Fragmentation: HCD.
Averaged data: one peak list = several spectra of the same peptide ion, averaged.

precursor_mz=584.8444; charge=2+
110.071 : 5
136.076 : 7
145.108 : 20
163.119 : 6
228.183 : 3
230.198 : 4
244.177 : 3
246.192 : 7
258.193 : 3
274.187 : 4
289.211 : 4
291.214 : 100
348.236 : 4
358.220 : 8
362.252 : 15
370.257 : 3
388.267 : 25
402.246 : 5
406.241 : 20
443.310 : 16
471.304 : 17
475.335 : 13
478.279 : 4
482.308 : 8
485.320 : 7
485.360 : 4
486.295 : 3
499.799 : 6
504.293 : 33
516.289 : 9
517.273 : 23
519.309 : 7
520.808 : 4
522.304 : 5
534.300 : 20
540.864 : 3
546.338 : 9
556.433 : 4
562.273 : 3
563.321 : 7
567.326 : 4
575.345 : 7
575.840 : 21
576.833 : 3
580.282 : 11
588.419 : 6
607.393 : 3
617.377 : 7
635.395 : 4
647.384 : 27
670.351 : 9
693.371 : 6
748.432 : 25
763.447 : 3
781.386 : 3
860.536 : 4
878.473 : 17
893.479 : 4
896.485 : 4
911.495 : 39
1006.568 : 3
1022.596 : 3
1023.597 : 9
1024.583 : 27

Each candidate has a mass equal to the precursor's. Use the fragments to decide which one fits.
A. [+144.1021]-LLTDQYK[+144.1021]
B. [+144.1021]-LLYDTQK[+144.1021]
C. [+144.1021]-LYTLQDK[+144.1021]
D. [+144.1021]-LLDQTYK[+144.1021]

C.

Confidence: 0.99
Marked peaks: 136.076 is immonium Y, 145.108 is whole tag, 230.198 is a(1), 258.193 is b(1), 274.187 is y(1)-NH3, 291.214 is y(1), 406.241 is y(2), 504.293 is b(3)-H2O, 516.289 is y(3)-H2O, 517.273 is y(3)-NH3, 522.304 is b(3), 534.300 is y(3), 575.840 is precursor-H2O++, 617.377 is b(4)-H2O, 647.384 is y(4), 748.432 is y(5), 763.447 is b(5), 878.473 is b(6), 893.479 is y(6)-H2O, 911.495 is y(6)